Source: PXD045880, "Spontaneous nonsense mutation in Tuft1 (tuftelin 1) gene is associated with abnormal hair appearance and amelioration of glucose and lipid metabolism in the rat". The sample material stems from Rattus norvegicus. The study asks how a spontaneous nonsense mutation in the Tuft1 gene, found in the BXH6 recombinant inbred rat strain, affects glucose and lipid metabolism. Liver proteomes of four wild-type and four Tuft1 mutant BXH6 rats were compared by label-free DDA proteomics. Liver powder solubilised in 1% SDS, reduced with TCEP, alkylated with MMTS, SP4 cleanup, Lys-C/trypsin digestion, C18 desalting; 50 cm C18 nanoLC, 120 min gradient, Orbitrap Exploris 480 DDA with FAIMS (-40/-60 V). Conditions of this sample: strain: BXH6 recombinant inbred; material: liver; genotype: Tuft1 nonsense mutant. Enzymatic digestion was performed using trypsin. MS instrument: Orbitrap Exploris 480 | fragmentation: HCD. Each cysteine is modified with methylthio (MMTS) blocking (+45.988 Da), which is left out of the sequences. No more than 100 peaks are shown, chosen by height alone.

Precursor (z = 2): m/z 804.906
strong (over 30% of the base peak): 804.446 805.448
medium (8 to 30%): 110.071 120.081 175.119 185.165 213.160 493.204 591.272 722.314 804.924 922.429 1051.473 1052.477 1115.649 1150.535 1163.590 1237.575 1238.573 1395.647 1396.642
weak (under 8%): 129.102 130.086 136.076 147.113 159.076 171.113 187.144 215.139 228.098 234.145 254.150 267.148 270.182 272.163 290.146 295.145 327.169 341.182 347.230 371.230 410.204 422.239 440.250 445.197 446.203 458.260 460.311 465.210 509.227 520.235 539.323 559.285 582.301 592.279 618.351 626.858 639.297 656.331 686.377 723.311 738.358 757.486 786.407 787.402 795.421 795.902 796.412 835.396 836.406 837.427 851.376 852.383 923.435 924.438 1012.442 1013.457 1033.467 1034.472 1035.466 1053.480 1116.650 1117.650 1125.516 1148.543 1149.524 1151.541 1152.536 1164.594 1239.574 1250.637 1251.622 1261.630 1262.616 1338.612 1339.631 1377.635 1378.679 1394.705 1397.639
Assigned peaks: y1 +R at 175.119, y5 at 639.297, y6 +V at 738.358, y7 +V at 837.427, y10 +PTQ at 1163.590, y10++ at 582.301, y11 +S at 1250.637, y13 +GS at 1394.705, b2 +LT at 215.139, b3 +G at 272.163, y4-H2O at 520.235, y13-NH3 at 1377.635, b3-H2O at 254.150, b4-H2O at 341.182, a2 at 187.144, precursor-H2O++ at 795.902, y10 isotope at 1164.594
Best hit: LTGSSPTQVVTCLTR (95%)
Mods: only the fixed ones
Theoretical neutral mass: 1607.8011 Da
Share of listed intensity explained: 11%
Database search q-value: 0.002
Order not shown by the fragments: L1-T2, P6-Q8, T11-T14